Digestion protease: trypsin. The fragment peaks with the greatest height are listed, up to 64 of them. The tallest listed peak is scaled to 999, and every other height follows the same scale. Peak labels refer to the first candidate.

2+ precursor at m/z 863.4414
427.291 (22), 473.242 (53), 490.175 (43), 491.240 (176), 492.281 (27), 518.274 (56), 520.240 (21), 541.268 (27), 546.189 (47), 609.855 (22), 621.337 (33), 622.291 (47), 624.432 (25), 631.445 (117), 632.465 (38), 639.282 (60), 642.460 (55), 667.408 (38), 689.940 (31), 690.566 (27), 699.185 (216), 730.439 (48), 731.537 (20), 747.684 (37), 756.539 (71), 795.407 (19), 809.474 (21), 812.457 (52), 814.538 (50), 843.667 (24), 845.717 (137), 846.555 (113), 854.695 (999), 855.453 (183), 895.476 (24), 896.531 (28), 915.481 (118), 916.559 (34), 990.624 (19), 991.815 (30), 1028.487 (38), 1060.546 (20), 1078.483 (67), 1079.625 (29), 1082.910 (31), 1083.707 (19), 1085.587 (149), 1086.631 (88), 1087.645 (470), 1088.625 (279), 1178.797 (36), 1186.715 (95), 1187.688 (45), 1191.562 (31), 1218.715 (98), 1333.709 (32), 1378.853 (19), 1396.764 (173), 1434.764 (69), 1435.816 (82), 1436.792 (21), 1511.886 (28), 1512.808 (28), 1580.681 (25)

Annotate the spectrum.
490.175 (b4-H2O), 518.274 (y4), 609.855 (y10²⁺), 730.439 (y6), 990.624 (y8), 1078.483 (b9-NH3), 1087.645 (y9), 1191.562 (b10-NH3), 1218.715 (y10), 1333.709 (y11), 1434.764 (y12)

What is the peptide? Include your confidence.
QYTDMPFLVILEEK
ID confidence: 99%

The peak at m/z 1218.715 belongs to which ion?
The peak at m/z 1218.715 is assigned to y10, which represents the last 10 residues (MPFLVILEEK), charge 1+.

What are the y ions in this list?
y4, y6, y8, y9, y10, y11 and y12.

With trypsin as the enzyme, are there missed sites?
It has none.